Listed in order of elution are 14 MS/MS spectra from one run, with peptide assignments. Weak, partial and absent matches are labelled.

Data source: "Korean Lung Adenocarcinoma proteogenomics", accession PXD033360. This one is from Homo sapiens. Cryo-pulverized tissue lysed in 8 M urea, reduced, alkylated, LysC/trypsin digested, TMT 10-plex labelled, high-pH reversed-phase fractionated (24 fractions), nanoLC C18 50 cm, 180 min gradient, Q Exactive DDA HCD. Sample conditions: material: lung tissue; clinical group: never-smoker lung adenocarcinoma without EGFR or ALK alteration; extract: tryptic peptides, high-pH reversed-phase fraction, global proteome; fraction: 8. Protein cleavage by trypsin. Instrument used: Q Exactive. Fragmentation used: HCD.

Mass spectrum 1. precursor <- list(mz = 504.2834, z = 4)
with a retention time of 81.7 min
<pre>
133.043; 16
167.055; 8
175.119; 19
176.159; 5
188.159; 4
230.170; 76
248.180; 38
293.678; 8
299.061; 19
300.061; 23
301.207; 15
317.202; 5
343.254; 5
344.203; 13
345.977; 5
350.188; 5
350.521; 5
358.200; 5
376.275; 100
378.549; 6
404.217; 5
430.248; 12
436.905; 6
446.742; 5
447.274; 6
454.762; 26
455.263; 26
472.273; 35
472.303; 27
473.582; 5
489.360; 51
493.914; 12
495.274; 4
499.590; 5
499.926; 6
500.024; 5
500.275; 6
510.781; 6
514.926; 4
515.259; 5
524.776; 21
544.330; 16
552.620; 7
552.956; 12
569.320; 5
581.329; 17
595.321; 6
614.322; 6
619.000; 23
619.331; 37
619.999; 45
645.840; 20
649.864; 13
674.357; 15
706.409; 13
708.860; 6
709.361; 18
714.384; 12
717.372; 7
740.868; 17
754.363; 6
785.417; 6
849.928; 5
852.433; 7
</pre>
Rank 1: [TMT6plex]-AEREHGRLEGC[Carbamidomethyl]LK[TMT6plex] as its M+1 isotope (99%)
Modifications: a TMT 6/10/11-plex tag on the N-terminus, carbamidomethylation on C11 and a TMT 6/10/11-plex tag on K13
Chemical formula: C79[13C]8H147N25[15N]2O25S
Matched intensity: 41%
Cleavages seen: 8 of 12
Observed mass: 2013.104 Da (M+1 peak)
Residues whose order the peaks leave open: G6-E9, G10-C11
Annotated peaks: imm C(cam) at 133.043 | whole tag at 230.170 | b3^2 at 293.678 | b1 at 301.207 | b4^2 at 358.200 | y1 at 376.275 | b2 at 430.248 | y2 at 489.360 | b7-NH3^2 at 524.776 | b3-NH3 at 569.320 | y8^2 at 581.329 | b9-NH3^2 at 645.840 | y9^2 at 649.864 | b10-NH3^2 at 674.357 | y4 at 706.409 | y10^2 at 714.384 | b11-NH3^2 at 754.363

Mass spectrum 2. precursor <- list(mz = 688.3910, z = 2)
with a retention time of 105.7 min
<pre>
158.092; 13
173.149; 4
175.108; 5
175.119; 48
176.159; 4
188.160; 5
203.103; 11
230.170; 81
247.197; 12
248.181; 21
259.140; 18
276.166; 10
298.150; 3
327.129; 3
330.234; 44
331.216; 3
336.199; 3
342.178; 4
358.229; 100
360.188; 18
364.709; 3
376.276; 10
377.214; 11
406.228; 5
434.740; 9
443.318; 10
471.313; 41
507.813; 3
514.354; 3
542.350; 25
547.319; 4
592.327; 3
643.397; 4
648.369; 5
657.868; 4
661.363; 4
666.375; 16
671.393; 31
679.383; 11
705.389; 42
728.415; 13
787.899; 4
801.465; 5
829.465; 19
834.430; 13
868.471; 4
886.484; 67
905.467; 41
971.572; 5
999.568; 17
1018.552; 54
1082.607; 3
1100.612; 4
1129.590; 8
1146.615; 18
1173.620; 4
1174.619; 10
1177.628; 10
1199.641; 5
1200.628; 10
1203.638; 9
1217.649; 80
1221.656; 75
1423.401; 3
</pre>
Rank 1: [TMT6plex]-QIAEGTGITTR (99%)
Modifications: a TMT 6/10/11-plex tag on the N-terminus
Chemical formula: C55[13C]4H103N16[15N]O20
Matched intensity: 69%
Cleavages seen: 10 of 10
Observed mass: 1374.767 Da
Residues whose order the peaks leave open: none
Annotated peaks: y1-NH3 at 158.092 | TT-CO internal at 175.108 | y1 at 175.119 | TT internal at 203.103 | whole tag at 230.170 | y2-NH3 at 259.140 | y2 at 276.166 | a1 at 330.234 | b1 at 358.229 | y3-NH3 at 360.188 | y3 at 377.214 | a2 at 443.318 | b2 at 471.313 | a3 at 514.354 | b3 at 542.350 | y5 at 547.319 | a4 at 643.397 | y6 at 648.369 | b4 at 671.393 | prec-H2O^2 at 679.383 | y7 at 705.389 | b5 at 728.415 | a6 at 801.465 | b6 at 829.465 | y8 at 834.430 | b7-H2O at 868.471 | b7 at 886.484 | y9 at 905.467 | a8 at 971.572 | b8 at 999.568 | y10 at 1018.552 | b9-H2O at 1082.607 | b9 at 1100.612

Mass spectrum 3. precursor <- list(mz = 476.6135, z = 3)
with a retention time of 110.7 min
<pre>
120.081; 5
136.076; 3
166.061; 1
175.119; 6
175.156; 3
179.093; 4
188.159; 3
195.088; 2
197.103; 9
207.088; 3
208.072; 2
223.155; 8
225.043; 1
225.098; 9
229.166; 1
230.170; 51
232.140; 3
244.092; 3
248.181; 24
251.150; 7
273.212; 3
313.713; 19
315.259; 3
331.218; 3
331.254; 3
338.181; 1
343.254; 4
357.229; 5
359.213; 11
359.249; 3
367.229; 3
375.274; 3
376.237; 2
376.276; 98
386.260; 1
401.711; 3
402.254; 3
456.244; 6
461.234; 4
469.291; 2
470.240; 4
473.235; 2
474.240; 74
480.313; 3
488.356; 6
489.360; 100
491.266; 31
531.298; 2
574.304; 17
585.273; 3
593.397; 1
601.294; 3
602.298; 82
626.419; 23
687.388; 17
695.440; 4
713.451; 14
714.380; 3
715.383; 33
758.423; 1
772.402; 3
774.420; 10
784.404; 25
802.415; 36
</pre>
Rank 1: [TMT6plex]-EDQLSHLK[TMT6plex] (99%)
Modifications: a TMT 6/10/11-plex tag on the N-terminus and a TMT 6/10/11-plex tag on K8
Chemical formula: C57[13C]8H108N14[15N]2O19
Matched intensity: 82%
Cleavages seen: 7 of 7
Observed mass: 1426.819 Da
Residues whose order the peaks leave open: none
Annotated peaks: SH-CO internal at 197.103 | SH-H2O internal at 207.088 | HL-CO internal at 223.155 | SH internal at 225.098 | whole tag at 230.170 | DQ internal at 244.092 | HL internal at 251.150 | y3^2 at 313.713 | a1 at 331.218 | LSH internal at 338.181 | y4^2 at 357.229 | b1 at 359.213 | y1-NH3 at 359.249 | y1 at 376.276 | b6-H2O^2 at 461.234 | y6-NH3^2 at 469.291 | b6^2 at 470.240 | b2 at 474.240 | y2 at 489.360 | a3 at 574.304 | b3-NH3 at 585.273 | b3 at 602.298 | y3 at 626.419 | a4 at 687.388 | y4-H2O at 695.440 | y4 at 713.451 | b4 at 715.383 | a5 at 774.420 | b5-H2O at 784.404 | b5 at 802.415

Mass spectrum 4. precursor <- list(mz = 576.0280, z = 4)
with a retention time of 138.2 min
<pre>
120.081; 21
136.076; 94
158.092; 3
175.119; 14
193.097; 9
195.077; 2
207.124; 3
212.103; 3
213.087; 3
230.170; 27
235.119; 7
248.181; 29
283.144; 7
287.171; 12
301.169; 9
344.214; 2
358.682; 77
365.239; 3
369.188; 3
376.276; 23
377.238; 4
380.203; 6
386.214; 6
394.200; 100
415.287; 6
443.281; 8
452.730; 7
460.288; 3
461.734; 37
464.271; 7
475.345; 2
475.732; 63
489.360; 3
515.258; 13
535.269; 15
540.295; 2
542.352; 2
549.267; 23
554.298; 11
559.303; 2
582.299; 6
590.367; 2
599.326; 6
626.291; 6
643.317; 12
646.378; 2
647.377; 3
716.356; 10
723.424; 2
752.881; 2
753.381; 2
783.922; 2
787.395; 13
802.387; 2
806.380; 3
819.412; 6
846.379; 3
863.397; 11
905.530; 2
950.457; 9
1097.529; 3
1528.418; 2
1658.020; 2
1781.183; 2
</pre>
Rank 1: [TMT6plex]-FSHDAYFYLGYQEQM[Oxidation]R as its M+1 isotope (85%)
Modifications: a TMT 6/10/11-plex tag on the N-terminus and oxidation on M15
Chemical formula: C103[13C]4H147N24[15N]O30S
Matched intensity: 66%
Cleavages seen: 8 of 15
Observed mass: 2300.083 Da (M+1 peak)
Residues whose order the peaks leave open: Y8-M15
Annotated peaks: imm F at 120.081 | imm Y at 136.076 | y1-NH3 at 158.092 | y1 at 175.119 | whole tag at 230.170 | b3^2 at 301.169 | b4^2 at 358.682 | b1 at 377.238 | y3-CH4SO at 386.214 | b5^2 at 394.200 | b2 at 464.271 | b6^2 at 475.732 | y4-CH4SO at 515.258 | b7^2 at 549.267 | y5-CH4SO at 643.317 | b4 at 716.356 | b5 at 787.395 | y6-CH4SO at 806.380 | y7-CH4SO at 863.397 | b6 at 950.457 | b7 at 1097.529

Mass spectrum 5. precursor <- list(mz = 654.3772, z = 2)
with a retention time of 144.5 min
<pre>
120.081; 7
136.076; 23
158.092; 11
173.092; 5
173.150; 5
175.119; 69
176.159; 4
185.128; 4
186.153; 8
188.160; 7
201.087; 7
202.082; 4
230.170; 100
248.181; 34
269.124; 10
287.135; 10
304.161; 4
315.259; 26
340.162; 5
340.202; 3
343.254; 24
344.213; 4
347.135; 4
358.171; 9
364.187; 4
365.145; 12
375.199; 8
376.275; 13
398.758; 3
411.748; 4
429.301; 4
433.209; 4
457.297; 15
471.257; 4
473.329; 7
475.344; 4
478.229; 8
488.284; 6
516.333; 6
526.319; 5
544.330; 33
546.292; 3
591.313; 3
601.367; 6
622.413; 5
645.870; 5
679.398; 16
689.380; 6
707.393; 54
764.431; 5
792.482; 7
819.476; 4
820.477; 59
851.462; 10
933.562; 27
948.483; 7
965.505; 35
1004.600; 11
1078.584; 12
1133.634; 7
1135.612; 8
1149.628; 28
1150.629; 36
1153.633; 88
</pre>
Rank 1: [TMT6plex]-INSYLLAER (99%)
Modifications: a TMT 6/10/11-plex tag on the N-terminus
Chemical formula: C56[13C]4H99N14[15N]O17
Matched intensity: 68%
Cleavages seen: 8 of 8
Observed mass: 1306.740 Da
Residues whose order the peaks leave open: none
Annotated peaks: imm Y at 136.076 | y1-NH3 at 158.092 | AE-CO internal at 173.092 | y1 at 175.119 | LA internal at 185.128 | AE internal at 201.087 | NS internal at 202.082 | whole tag at 230.170 | y2-NH3 at 287.135 | y2 at 304.161 | a1 at 315.259 | b1 at 343.254 | NSY-H2O internal at 347.135 | y3-NH3 at 358.171 | SYL internal at 364.187 | NSY internal at 365.145 | y3 at 375.199 | a2 at 429.301 | b2 at 457.297 | y4-NH3 at 471.257 | NSYL internal at 478.229 | y4 at 488.284 | a3 at 516.333 | b3-H2O at 526.319 | b3 at 544.330 | y5 at 601.367 | prec-NH3^2 at 645.870 | a4 at 679.398 | b4-H2O at 689.380 | b4 at 707.393 | y6 at 764.431 | a5 at 792.482 | b5 at 820.477 | y7 at 851.462 | b6 at 933.562 | y8-NH3 at 948.483 | y8 at 965.505 | b7 at 1004.600 | b8 at 1133.634

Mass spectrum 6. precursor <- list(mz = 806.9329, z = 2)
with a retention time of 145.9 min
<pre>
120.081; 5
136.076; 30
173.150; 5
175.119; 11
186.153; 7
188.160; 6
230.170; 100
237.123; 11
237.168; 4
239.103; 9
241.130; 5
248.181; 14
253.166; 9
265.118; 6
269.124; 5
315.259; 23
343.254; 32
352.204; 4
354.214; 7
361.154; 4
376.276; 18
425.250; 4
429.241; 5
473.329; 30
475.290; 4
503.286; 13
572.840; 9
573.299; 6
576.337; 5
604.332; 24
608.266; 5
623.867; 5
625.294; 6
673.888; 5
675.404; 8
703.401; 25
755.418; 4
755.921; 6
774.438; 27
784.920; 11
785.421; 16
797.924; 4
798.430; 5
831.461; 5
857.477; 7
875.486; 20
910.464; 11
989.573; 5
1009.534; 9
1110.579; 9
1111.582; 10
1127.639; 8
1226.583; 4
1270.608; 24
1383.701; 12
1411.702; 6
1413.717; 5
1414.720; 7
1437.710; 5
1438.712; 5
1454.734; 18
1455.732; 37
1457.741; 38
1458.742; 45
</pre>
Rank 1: [TMT6plex]-LC[Carbamidomethyl]TVATLRETYG (99%)
Modifications: a TMT 6/10/11-plex tag on the N-terminus and carbamidomethylation on C2
Chemical formula: C67[13C]4H118N17[15N]O22S
Matched intensity: 52%
Cleavages seen: 9 of 11
Observed mass: 1611.851 Da
Residues whose order the peaks leave open: E9-T10, Y11-G12
Annotated peaks: imm Y at 136.076 | whole tag at 230.170 | y2 at 239.103 | a1 at 315.259 | b1 at 343.254 | C[Carbamidomethyl]TV internal at 361.154 | a2 at 475.290 | b2 at 503.286 | b8^2 at 572.840 | a3 at 576.337 | b3 at 604.332 | y5-NH3 at 608.266 | y5 at 625.294 | a4 at 675.404 | b4 at 703.401 | b5 at 774.438 | prec-H2O^2 at 797.924 | prec-H2O^2+i at 798.430 | b6-H2O at 857.477 | b6 at 875.486 | y8 at 910.464 | y9 at 1009.534 | y10 at 1110.579 | y10+i at 1111.582 | b8-NH3 at 1127.639 | y11 at 1270.608

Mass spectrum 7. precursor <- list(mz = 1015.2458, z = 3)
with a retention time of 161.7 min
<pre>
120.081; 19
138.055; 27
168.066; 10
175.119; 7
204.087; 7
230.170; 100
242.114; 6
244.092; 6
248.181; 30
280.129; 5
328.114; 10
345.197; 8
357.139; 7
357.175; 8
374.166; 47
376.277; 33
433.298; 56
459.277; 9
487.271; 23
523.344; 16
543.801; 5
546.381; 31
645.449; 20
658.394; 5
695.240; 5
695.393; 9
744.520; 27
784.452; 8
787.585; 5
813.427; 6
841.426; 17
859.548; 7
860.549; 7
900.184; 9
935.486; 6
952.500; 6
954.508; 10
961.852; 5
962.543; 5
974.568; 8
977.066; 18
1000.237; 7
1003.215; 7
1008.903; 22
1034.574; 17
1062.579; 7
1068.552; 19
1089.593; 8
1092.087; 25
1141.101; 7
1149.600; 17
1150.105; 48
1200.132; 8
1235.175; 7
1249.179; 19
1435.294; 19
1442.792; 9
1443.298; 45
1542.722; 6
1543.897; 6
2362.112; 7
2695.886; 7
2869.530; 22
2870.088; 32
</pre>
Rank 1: [TMT6plex]-DRVTVVFSTVFK[TMT6plex]DDDDVVIGK[TMT6plex] as its M+2 isotope (90%)
Modifications: a TMT 6/10/11-plex tag on the N-terminus, a TMT 6/10/11-plex tag on K12 and a TMT 6/10/11-plex tag on K21
Chemical formula: C129[13C]12H228N29[15N]3O41
Matched intensity: 48%
Cleavages seen: 9 of 20
Observed mass: 3042.716 Da (M+2 peak)
Residues whose order the peaks leave open: R2-D13
Annotated peaks: imm F at 120.081 | whole tag at 230.170 | b1 at 345.197 | y1 at 376.277 | y2 at 433.298 | y3 at 546.381 | y4 at 645.449 | b10-H2O^2 at 658.394 | y5 at 744.520 | y6 at 859.548 | y6+i at 860.549 | y7 at 974.568 | b13^2 at 977.066 | prec-NH3^3 at 1008.903 | b14^2 at 1034.574 | y8 at 1089.593 | b15^2 at 1092.087 | b16-NH3^2 at 1141.101 | b16^2 at 1149.600 | b16^2+i at 1150.105 | y10-H2O at 1543.897

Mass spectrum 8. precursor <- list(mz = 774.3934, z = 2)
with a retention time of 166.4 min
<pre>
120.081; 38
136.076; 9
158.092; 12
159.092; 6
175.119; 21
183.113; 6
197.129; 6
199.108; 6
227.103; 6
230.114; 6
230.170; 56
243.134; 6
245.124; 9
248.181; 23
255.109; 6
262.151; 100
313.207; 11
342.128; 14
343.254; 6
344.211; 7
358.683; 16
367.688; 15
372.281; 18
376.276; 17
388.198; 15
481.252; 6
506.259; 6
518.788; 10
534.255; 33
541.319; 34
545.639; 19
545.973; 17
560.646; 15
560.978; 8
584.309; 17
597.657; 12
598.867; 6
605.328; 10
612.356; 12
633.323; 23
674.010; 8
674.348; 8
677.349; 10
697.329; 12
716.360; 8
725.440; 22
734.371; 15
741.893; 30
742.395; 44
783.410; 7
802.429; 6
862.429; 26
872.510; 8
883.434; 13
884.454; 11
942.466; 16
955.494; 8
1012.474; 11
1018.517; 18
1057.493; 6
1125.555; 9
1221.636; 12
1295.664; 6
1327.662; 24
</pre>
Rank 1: [TMT6plex]-M[Oxidation]IDALFSFDSR as its M+1 isotope (75%)
Observed mass: 1546.772 Da (M+1 peak)
Annotated peaks: imm F at 120.081 | y1-NH3 at 158.092 | y1 at 175.119 | whole tag at 230.170 | y2-NH3 at 245.124 | y2 at 262.151 | b3-CH4SO at 541.319 | b4-CH4SO at 612.356 | b5-CH4SO at 725.440 | prec-CH4SO^2 at 741.893 | prec-CH4SO^2+i at 742.395 | b6-CH4SO at 872.510 | y8 at 942.466 | y9 at 1057.493 | b9-CH4SO at 1221.636

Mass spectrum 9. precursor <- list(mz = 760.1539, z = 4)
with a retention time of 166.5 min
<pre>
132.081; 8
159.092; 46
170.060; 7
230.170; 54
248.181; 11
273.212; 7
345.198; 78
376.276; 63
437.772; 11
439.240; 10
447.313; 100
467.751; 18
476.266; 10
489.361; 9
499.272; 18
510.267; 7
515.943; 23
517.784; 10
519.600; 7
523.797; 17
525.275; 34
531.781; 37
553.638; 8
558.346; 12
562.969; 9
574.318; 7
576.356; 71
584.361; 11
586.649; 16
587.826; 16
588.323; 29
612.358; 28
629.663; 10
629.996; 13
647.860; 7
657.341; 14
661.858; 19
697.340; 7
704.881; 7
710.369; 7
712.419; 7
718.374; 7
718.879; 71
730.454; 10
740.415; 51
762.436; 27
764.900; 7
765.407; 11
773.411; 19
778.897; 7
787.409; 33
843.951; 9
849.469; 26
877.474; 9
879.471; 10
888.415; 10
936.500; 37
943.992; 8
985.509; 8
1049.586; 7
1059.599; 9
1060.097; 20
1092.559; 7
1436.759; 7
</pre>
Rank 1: [TMT6plex]-DPGLQHGQLFNHLAETLSSWEAK[TMT6plex] as its M+1 isotope (99%)
Modifications: a TMT 6/10/11-plex tag on the N-terminus and a TMT 6/10/11-plex tag on K23
Chemical formula: C131[13C]8H212N34[15N]2O40
Matched intensity: 77%
Cleavages seen: 21 of 22
Observed mass: 3036.586 Da (M+1 peak)
Residues whose order the peaks leave open: P2-G3
Annotated peaks: imm W at 159.092 | whole tag at 230.170 | b1 at 345.198 | y1 at 376.276 | b6^2 at 439.240 | y2 at 447.313 | b7^2 at 467.751 | b3 at 499.272 | b12^3 at 525.275 | b8^2 at 531.781 | y3-H2O at 558.346 | b13^3 at 562.969 | y3 at 576.356 | a4 at 584.361 | b14^3 at 586.649 | b9^2 at 588.323 | b4 at 612.358 | b15^3 at 629.663 | b15^3+i at 629.996 | b10^2 at 661.858 | b11-NH3^2 at 710.369 | a5 at 712.419 | b11^2 at 718.879 | b5 at 740.415 | y4 at 762.436 | b12-NH3^2 at 778.897 | b12^2 at 787.409 | b13^2 at 843.951 | y5 at 849.469 | b6 at 877.474 | b14^2 at 879.471 | y6 at 936.500 | b15^2 at 943.992 | b16-H2O^2 at 985.509 | y7 at 1049.586 | b11 at 1436.759

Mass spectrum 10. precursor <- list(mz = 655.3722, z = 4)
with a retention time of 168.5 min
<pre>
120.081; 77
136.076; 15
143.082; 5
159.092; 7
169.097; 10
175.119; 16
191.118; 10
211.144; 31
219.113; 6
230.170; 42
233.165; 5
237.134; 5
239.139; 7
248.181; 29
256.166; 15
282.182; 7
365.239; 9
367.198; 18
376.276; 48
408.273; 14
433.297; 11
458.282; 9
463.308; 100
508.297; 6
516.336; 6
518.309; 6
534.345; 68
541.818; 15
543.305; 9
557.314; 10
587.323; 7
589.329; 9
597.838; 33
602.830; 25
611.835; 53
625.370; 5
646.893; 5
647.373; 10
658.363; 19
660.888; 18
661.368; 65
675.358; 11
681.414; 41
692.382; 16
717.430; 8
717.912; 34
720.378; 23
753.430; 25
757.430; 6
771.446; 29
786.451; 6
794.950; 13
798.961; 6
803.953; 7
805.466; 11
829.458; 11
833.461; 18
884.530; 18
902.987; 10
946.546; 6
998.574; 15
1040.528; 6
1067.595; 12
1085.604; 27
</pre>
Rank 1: [TMT6plex]-IDEALINSHVLATSEIFASK[TMT6plex] as its M+2 isotope (99%)
Modifications: a TMT 6/10/11-plex tag on the N-terminus and a TMT 6/10/11-plex tag on K20
Chemical formula: C112[13C]8H196N26[15N]2O36
Matched intensity: 64%
Cleavages seen: 16 of 19
Observed mass: 2617.460 Da (M+2 peak)
Residues whose order the peaks leave open: I1-D2, S14-I16
Annotated peaks: imm F at 120.081 | FA-CO internal at 191.118 | FA internal at 219.113 | whole tag at 230.170 | HV internal at 237.134 | y1 at 376.276 | b2 at 458.282 | y2 at 463.308 | y17^4 at 508.297 | y3-H2O at 516.336 | y3 at 534.345 | b3 at 587.323 | b9-H2O^2 at 602.830 | b9^2 at 611.835 | b4 at 658.363 | b10^2 at 661.368 | y4 at 681.414 | b11^2 at 717.912 | b12^2 at 753.430 | y12-H2O^2 at 757.430 | b5 at 771.446 | b13-H2O^2 at 794.950 | b13^2 at 803.953 | b6 at 884.530 | b15-H2O^2 at 902.987 | b7 at 998.574 | b8-H2O at 1067.595 | b8 at 1085.604

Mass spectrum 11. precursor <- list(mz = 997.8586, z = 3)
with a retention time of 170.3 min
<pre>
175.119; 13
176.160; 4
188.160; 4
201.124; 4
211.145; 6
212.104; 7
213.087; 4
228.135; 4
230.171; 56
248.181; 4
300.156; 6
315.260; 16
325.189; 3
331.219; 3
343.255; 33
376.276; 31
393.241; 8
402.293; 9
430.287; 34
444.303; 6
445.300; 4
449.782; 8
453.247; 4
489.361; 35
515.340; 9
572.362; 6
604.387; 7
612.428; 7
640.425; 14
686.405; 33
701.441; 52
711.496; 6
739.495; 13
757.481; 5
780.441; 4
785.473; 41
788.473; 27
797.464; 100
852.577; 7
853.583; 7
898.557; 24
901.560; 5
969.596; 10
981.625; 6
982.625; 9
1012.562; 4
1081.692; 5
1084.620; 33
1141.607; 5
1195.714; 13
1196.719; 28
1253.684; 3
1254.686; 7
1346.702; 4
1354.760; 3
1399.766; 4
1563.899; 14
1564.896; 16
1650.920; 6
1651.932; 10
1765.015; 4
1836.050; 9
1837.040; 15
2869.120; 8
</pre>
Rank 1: [TMT6plex]-TLAGNVIADLSDSSADSENLSPDIK[TMT6plex] as its M+1 isotope (99%)
Modifications: a TMT 6/10/11-plex tag on the N-terminus and a TMT 6/10/11-plex tag on K25
Chemical formula: C121[13C]8H214N30[15N]2O48
Matched intensity: 45%
Cleavages seen: 17 of 24
Observed mass: 2990.554 Da (M+1 peak)
Residues whose order the peaks leave open: L10-D12, S13-A15, D16-N19
Annotated peaks: whole tag at 230.171 | IAD internal at 300.156 | b1 at 331.219 | y1 at 376.276 | b2 at 444.303 | y2 at 489.361 | b3 at 515.340 | b4 at 572.362 | y3 at 604.387 | b5 at 686.405 | y4 at 701.441 | a6 at 757.481 | b6 at 785.473 | y5 at 788.473 | b7 at 898.557 | y6 at 901.560 | b8 at 969.596 | b9 at 1084.620 | y10 at 1346.702 | b12 at 1399.766

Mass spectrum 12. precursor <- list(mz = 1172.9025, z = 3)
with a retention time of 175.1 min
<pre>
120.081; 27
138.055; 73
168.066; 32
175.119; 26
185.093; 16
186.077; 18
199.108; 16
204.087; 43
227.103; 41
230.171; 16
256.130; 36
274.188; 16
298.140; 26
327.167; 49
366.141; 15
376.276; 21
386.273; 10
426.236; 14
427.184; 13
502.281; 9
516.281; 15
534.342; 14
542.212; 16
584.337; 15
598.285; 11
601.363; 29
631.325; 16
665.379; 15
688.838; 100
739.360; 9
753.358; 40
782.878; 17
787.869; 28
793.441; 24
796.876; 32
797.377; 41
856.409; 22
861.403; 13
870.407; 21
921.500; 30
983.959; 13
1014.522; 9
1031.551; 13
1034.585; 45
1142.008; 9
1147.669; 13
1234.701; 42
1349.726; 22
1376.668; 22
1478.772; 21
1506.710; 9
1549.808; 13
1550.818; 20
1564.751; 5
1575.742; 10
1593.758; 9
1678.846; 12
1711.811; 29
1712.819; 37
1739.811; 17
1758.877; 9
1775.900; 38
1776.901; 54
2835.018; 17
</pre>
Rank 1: [TMT6plex]-RTNPFGETEDESFPEAEDSLLQQMFIVR as its M+2 isotope (99%)
Modifications: a TMT 6/10/11-plex tag on the N-terminus
Chemical formula: C151[13C]4H237N38[15N]O52S
Matched intensity: 70%
Cleavages seen: 21 of 27
Observed mass: 3515.686 Da (M+2 peak)
Residues whose order the peaks leave open: T2-N3, P4-E7, T8-E9, F25-I26
Annotated peaks: imm F at 120.081 | y1 at 175.119 | PE-CO internal at 199.108 | PE internal at 227.103 | whole tag at 230.171 | y2 at 274.188 | PEA internal at 298.140 | b1 at 386.273 | PEAE internal at 427.184 | b7^2 at 516.281 | y4 at 534.342 | PEAED internal at 542.212 | b3-NH3 at 584.337 | b3 at 601.363 | b9^2 at 631.325 | y5 at 665.379 | b10^2 at 688.838 | b11^2 at 753.358 | b12-H2O^2 at 787.869 | y6 at 793.441 | b12^2 at 796.876 | b12^2+i at 797.377 | b13-H2O^2 at 861.403 | b13^2 at 870.407 | y7 at 921.500 | b7-NH3 at 1014.522 | b7 at 1031.551 | y8 at 1034.585 | y9 at 1147.669 | y10 at 1234.701 | y11 at 1349.726 | b10 at 1376.668 | y12 at 1478.772 | y13 at 1549.808 | y13+i at 1550.818 | y14 at 1678.846 | a13 at 1711.811 | a13+i at 1712.819 | b13 at 1739.811 | y15-NH3 at 1758.877 | y15 at 1775.900 | y15+i at 1776.901

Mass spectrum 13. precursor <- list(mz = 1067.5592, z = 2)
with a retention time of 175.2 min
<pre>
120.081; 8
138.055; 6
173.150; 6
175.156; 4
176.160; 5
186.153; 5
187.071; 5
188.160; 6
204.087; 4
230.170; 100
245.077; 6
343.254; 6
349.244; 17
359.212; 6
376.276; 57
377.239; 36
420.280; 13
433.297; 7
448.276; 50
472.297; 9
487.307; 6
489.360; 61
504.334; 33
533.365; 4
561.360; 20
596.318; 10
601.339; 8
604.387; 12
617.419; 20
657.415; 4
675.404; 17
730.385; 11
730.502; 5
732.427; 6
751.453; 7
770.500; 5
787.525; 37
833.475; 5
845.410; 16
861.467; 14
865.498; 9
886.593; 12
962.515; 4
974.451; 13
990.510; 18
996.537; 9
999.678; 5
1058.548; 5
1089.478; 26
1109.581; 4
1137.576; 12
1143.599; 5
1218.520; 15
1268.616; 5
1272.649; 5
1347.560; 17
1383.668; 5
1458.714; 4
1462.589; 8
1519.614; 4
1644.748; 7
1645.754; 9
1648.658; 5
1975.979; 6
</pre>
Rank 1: [TMT6plex]-FALNGEEFMNFDLK[TMT6plex] as its M+1 isotope (99%)
Modifications: a TMT 6/10/11-plex tag on the N-terminus and a TMT 6/10/11-plex tag on K14
Chemical formula: C93[13C]8H151N19[15N]2O27S
Matched intensity: 61%
Cleavages seen: 13 of 13
Observed mass: 2133.104 Da (M+1 peak)
Residues whose order the peaks leave open: none
Annotated peaks: imm F at 120.081 | GE internal at 187.071 | whole tag at 230.170 | a1 at 349.244 | y1 at 376.276 | b1 at 377.239 | a2 at 420.280 | b2 at 448.276 | y2 at 489.360 | a3 at 533.365 | b3 at 561.360 | y3 at 604.387 | b4 at 675.404 | b5 at 732.427 | y4 at 751.453 | a6 at 833.475 | b6 at 861.467 | y5 at 865.498 | a7 at 962.515 | b7 at 990.510 | y6 at 996.537 | prec-NH3^2 at 1058.548 | a8 at 1109.581 | b8 at 1137.576 | y7 at 1143.599 | b9 at 1268.616 | y8 at 1272.649 | y10 at 1458.714 | b12 at 1644.748 | b12+i at 1645.754

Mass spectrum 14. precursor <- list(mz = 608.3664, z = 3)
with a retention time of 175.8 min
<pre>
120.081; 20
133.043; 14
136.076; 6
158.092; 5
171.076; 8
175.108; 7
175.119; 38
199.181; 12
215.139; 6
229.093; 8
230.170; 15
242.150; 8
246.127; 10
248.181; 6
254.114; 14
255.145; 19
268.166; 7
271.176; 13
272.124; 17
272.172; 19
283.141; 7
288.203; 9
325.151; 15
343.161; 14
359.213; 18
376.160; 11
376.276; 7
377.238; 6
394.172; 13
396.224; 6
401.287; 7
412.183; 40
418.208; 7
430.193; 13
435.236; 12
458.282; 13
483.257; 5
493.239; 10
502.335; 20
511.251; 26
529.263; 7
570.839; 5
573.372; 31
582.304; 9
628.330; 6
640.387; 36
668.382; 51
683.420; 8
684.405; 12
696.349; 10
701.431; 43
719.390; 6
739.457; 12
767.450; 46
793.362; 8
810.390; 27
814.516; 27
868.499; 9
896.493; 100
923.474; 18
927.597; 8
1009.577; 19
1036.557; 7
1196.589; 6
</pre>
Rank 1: [TMT6plex]-EVE[Dehydrated]VVEIIQATIIR (85%)
Modifications: a TMT 6/10/11-plex tag on the N-terminus and dehydration on E3
Chemical formula: C80[13C]4H144N19[15N]O24
Matched intensity: 53%
Cleavages seen: 12 of 13
Observed mass: 1822.077 Da
Residues whose order the peaks leave open: E3-V4
Annotated peaks: y1-NH3 at 158.092 | y1 at 175.119 | TI internal at 215.139 | whole tag at 230.170 | IQ internal at 242.150 | y2-NH3 at 271.176 | y2 at 288.203 | b1 at 359.213 | y3 at 401.287 | b2 at 458.282 | y4 at 502.335 | y5 at 573.372 | a4 at 640.387 | b4 at 668.382 | y6-NH3 at 684.405 | y6 at 701.431 | a5 at 739.457 | b5 at 767.450 | y7 at 814.516 | a6 at 868.499 | b6 at 896.493 | y8 at 927.597 | b7 at 1009.577